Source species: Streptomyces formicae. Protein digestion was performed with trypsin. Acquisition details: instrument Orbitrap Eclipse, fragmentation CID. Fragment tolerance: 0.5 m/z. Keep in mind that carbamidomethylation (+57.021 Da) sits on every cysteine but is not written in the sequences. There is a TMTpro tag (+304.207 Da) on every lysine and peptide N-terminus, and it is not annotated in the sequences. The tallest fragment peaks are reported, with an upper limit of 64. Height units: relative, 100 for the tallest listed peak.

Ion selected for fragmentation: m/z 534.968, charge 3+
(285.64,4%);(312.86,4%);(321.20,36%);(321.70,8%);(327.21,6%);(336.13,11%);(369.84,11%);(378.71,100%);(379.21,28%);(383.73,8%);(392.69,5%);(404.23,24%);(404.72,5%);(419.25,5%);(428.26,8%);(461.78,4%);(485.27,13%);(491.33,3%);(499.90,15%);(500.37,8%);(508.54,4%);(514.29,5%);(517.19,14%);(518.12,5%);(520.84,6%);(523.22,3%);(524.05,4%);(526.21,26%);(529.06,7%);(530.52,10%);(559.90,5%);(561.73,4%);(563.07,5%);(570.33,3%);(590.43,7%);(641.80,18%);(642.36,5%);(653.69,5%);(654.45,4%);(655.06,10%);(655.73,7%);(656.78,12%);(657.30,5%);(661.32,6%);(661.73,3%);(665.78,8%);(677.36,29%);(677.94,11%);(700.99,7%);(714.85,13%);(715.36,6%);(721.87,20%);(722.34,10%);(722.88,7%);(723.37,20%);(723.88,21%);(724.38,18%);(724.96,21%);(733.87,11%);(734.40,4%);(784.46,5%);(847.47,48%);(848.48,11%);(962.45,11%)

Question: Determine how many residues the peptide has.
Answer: 12 residues.

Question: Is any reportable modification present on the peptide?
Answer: No modification to report.

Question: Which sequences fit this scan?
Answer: VSVAADDRPNVR
ID confidence: secure

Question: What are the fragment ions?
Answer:
321.20 → y5(2+)
369.84 → y6-H2O(2+)
378.71 → y6(2+)
404.23 → b1
485.27 → y4
491.33 → b2
559.90 → b8(2+)
590.43 → b3
661.32 → b4
665.78 → b10(2+)
714.85 → b11(2+)
847.47 → b6
848.48 → b6 13C
962.45 → b7

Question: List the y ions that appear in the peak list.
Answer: y4, y5 and y6.

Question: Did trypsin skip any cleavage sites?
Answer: No missed cleavages.